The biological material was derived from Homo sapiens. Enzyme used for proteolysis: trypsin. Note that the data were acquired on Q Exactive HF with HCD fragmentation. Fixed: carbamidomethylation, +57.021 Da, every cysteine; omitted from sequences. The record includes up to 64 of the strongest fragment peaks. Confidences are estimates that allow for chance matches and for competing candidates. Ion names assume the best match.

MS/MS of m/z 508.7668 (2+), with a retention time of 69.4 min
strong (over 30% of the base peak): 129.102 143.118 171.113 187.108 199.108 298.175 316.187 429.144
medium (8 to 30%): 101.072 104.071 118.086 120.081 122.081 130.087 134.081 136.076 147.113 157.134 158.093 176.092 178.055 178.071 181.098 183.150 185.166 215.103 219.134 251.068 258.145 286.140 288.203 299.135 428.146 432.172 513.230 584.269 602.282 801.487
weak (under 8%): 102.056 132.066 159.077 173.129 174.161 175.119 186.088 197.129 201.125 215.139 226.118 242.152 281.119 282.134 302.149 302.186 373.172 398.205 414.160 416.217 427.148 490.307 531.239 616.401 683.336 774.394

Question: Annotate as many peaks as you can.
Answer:
118.086  y1
143.118  a2
171.113  b2
201.125  y2-H2O
219.134  y2
258.145  a3
286.140  b3
298.175  y3-H2O
316.187  y3
373.172  b4
584.269  b7-H2O
602.282  b7
683.336  b8-H2O

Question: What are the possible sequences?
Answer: AVN(+0.98)SATGVPTV, 98%